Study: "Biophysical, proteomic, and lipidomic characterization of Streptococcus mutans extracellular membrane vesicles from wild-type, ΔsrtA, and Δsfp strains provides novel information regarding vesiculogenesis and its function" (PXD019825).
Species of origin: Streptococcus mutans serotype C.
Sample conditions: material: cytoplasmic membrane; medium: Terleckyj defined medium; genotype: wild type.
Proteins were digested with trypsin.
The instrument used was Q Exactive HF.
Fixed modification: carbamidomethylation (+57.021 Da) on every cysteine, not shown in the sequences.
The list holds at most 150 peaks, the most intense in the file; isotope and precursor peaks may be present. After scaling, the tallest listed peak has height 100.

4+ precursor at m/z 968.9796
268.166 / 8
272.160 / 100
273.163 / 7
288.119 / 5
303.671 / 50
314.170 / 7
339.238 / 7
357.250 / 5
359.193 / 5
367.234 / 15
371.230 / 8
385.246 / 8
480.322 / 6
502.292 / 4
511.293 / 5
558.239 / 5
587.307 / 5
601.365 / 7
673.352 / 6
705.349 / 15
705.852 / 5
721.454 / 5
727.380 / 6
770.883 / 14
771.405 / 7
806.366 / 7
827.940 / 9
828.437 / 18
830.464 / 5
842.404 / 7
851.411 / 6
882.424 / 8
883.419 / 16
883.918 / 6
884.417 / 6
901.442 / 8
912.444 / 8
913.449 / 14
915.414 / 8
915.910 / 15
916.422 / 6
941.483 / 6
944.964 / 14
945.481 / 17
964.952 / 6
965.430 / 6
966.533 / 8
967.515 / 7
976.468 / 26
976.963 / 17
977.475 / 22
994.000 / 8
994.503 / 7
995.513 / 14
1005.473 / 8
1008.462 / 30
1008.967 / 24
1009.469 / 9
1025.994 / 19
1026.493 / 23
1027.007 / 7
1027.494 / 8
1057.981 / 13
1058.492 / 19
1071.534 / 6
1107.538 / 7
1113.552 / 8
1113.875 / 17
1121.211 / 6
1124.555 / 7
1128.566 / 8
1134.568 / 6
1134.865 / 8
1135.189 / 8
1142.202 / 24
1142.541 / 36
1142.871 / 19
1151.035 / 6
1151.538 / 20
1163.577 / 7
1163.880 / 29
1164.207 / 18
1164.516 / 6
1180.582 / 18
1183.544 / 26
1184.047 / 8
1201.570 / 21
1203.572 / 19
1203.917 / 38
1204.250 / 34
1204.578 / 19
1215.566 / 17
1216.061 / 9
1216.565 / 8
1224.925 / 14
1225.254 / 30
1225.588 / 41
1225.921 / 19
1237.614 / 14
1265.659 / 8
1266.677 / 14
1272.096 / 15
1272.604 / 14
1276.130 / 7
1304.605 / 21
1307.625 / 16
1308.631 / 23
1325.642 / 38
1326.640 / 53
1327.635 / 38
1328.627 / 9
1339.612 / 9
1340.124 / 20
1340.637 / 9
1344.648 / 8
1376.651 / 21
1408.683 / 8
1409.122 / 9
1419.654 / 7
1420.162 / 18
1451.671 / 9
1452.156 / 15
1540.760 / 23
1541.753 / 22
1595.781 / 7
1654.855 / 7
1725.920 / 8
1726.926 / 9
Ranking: {"TVALSGLDTLSHALESYVSVM(ox)ASDFTRPWSM(ox)EAIR": 0.90}
Mods: oxidation on M21 and oxidation on M31
Formula: C169H266N44O56S2
Calculated monoisotopic mass: 3871.8761 Da
Error: +3.4 ppm
Backbone bonds with an ion: 13 of 34
Observed mass: 3871.889 Da
Residues whose order the peaks leave open: T1-V2, S5-L10, S11-H12, L14-Y17, M21-A22, S23-D24, F25-R27, P28-R35
Peak labels: 1005.473 is y8, 705.349 is y11++, 806.366 is y13++, 915.414 is y15++, 964.952 is y16++, 1008.462 is y17++, 1057.981 is y18++, 1339.612 is y23++, 1451.671 is y25++, 1224.925 is y33+++, 272.160 is b3, 385.246 is b4, 1266.677 is b13, 941.483 is y8-CH4SO, 673.352 is y11-CH4SO++, 883.419 is y15-CH4SO++, 976.468 is y17-CH4SO++, 1025.994 is y18-CH4SO++, 1307.625 is y23-CH4SO++, 367.234 is b4-H2O, 511.293 is b6-H2O, 357.250 is a4, 273.163 is b3 13C, 705.852 is y11++ 13C, 883.918 is y15-CH4SO++ 13C, 884.417 is y15-CH4SO++ 13C2, 915.910 is y15++ 13C, 976.963 is y17-CH4SO++ 13C, 1008.967 is y17++ 13C, 1009.469 is y17++ 13C2, 1026.493 is y18-CH4SO++ 13C, 1225.254 is y33+++ 13C, 1225.588 is y33+++ 13C2, 1225.921 is y33+++ 13C3, 1340.124 is y23++ 13C, 1340.637 is y23++ 13C2